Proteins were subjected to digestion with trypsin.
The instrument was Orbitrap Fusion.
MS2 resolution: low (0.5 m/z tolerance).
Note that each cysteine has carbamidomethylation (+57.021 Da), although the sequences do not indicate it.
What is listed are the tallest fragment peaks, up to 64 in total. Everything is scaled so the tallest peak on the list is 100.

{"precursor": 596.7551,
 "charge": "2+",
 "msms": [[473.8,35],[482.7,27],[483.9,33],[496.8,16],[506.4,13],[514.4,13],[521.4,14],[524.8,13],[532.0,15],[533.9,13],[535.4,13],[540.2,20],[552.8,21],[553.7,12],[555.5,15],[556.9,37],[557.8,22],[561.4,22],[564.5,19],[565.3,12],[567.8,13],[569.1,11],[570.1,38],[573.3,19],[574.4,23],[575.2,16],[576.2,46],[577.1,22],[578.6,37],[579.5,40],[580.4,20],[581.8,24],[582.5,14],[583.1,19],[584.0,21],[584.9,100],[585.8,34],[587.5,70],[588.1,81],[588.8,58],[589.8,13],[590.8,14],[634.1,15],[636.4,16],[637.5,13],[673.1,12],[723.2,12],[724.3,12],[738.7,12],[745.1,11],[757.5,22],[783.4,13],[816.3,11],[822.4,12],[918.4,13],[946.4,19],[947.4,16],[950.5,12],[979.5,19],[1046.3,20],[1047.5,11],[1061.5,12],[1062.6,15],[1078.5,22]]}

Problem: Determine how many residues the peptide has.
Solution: Length: 9 residues.

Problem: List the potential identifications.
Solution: MDYM(ox)DFVQK
Probability correct: 99%

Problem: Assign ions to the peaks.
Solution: y4 521.4, y5 636.4, y6 783.4, y7 946.4, y7^2 473.8, y8 1061.5, b7 918.4, b8 1046.3, parent-18^2 588.1

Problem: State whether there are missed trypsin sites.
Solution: Zero.

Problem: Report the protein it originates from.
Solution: Glucose-1-phosphate adenylyltransferase (KP509_28G042900, A0A8T2RD98), residues 227 to 235 (not unique: other genes encoding it, 1).